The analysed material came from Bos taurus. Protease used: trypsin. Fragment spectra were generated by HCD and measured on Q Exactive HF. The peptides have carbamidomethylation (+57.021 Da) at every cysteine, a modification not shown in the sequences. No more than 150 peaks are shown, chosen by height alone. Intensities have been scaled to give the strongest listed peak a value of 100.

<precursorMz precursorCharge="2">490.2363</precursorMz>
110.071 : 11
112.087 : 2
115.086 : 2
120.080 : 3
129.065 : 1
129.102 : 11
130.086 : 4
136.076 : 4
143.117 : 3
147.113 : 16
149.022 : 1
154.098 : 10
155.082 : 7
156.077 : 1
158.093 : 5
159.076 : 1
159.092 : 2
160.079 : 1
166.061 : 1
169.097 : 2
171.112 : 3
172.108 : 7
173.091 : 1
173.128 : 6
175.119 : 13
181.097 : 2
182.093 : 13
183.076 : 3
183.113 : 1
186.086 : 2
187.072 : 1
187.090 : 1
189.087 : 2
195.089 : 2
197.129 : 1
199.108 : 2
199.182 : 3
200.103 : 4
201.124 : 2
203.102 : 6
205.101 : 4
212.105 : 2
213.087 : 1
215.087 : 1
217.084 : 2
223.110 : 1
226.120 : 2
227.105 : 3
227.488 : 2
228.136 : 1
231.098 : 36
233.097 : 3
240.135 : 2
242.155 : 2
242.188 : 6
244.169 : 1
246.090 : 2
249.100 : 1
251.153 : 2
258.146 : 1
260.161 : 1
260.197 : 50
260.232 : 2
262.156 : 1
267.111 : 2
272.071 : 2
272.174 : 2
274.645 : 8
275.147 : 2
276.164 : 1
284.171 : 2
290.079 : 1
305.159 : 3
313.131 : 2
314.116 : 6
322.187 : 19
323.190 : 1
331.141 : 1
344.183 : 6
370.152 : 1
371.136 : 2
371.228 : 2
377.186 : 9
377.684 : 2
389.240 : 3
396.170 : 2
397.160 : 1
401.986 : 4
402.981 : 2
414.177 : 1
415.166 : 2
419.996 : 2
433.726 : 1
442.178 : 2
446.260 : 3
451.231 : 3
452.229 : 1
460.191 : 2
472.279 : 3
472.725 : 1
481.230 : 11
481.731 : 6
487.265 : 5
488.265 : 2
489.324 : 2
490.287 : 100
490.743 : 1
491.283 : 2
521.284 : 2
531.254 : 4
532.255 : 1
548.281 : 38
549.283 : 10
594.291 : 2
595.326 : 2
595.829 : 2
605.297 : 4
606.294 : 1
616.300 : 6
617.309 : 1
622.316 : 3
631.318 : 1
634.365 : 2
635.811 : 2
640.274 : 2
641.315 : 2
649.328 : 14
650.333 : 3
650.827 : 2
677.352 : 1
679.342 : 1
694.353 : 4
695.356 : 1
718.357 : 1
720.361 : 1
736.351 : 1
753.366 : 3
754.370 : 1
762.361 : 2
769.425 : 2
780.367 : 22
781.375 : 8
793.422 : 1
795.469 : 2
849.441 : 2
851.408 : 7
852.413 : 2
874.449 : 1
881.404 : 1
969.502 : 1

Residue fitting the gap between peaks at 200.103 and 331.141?
The observed gap, 131.038, agrees with the residue mass of methionine (M), 131.040.

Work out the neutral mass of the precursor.
978.458 Da, calculated as (m/z − 1.00728) × 2.

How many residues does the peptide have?
8 residues in total.

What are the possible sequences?
- QAMTPEFR (prob. 99%)

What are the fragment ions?
548.281 y4, 780.367 y6, 322.187 y2, 649.328 y5, 182.093 b2-18, 175.119 y1, 481.230 p-18^2, 549.283 y4 13C, 781.375 y6 13C, 274.645 y4^2, 851.408 y7, 172.108 a2, 481.731 p-18^2 13C, 314.116 b3-17, 158.093 y1-17, 531.254 y4-17, 200.103 b2, 650.333 y5 13C, 120.080 imm(F), 305.159 y2-17, 183.076 b2-17, 451.231 y3, 313.131 b3-18, 415.166 b4-17, 275.147 y4^2 13C, 852.413 y7 13C, 640.274 b6-18, 762.361 y6-18, 112.087 imm(R-17), 414.177 b4-18, 532.255 y4-17 13C, 323.190 y2 13C, 331.141 b3, 631.318 y5-18

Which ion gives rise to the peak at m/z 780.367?
It is y6 at m/z 780.367: the last 6 residues (MTPEFR), charge 1+.

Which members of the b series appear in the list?
b2 and b3.

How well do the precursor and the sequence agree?
Using the theoretical m/z of 490.2369, one obtains an error of -1.3 ppm.